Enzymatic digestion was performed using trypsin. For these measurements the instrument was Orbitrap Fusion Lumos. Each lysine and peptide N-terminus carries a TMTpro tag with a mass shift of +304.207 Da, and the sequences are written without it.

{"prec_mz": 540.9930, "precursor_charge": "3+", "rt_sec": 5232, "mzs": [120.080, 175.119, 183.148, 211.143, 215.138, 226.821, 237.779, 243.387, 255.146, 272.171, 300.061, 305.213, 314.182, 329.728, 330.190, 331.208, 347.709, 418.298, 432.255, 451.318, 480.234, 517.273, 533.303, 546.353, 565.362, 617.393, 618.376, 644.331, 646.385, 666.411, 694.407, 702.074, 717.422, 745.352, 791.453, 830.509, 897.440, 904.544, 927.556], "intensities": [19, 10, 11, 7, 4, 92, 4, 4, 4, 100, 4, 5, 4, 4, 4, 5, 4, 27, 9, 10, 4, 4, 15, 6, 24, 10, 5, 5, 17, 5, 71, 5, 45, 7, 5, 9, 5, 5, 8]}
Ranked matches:
1. IFEPLALTTGVR (99%)
Mods: only the fixed ones | Share of listed intensity explained: 52% | Order not fixed by the main ion series: G10-V11
Fragment annotation:
694.407,b3
717.422,y7
418.298,b1
565.362,b2
120.080,imm F
646.385,y6
533.303,y5
183.148,internal PL-CO
175.119,y1
830.509,y8
432.255,y4
927.556,y9
211.143,internal PL
331.208,y3
791.453,b4
666.411,a3
904.544,b5
305.213,tag ion
215.138,internal LT
314.182,y3-NH3